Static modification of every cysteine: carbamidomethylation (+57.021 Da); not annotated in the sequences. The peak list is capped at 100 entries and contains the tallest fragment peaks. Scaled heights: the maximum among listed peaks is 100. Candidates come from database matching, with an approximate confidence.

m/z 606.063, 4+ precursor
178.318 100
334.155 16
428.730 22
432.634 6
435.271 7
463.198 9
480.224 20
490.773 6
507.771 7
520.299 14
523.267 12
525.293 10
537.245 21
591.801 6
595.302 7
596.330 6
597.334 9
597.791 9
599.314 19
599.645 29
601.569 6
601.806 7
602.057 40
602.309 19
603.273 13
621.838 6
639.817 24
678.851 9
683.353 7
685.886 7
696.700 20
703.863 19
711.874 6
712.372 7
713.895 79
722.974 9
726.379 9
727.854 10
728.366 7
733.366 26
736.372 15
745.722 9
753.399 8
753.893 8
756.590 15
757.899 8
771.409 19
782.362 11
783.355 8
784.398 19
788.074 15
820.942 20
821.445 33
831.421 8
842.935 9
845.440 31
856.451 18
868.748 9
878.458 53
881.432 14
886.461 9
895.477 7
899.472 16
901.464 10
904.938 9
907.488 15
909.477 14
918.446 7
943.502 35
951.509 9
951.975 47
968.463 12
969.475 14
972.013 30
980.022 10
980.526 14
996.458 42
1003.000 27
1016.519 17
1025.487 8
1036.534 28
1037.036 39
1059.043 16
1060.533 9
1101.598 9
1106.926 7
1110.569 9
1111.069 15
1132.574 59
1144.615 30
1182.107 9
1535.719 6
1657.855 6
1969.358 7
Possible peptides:
  WFEGVPSPVKKPGDVDM(+15.99)TIFR, 0.99
Modifications: oxidation on M17
Formula: C112H169N27O31S
Calculated mass: 2420.2199 Da
Matched intensity: 54%
Cleavages seen: 16 of 20
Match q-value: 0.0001
What each peak is:
334.155 → b(2)
435.271 → y(3)
463.198 → b(3)
480.224 → c(3)
520.299 → z(4)
537.245 → c(4)
601.806 → parent-NH3^4
639.817 → z(11)^2
683.353 → y(5)
696.700 → y(19)^3
703.863 → z(12)^2
711.874 → y(12)^2
712.372 → y(12)^2+i
713.895 → c(13)^2
733.366 → c(6)
745.722 → y(20)^3
753.399 → z(13)^2
753.893 → b(14)-H2O^2
771.409 → c(14)^2
782.362 → z(6)
820.942 → c(15)^2
821.445 → c(15)^2+i
845.440 → z(15)^2
878.458 → c(16)^2
881.432 → z(7)
943.502 → z(17)^2
951.509 → y(17)^2
951.975 → c(17)^2
972.013 → z(18)^2
980.022 → y(18)^2
980.526 → y(18)^2+i
996.458 → z(8)
1016.519 → c(9)
1036.534 → z(19)^2
1037.036 → z(19)^2+i
1059.043 → c(19)^2
1110.569 → b(10)-NH3
1132.574 → c(20)^2
1144.615 → c(10)

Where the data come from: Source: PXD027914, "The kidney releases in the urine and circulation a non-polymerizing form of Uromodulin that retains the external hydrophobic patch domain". Experimental condition: organism: Homo sapiens; method: Orbitrap Fusion Lumos, trypsin digest, EThcD. Cleavage enzyme: trypsin. Fragmentation | EThcD.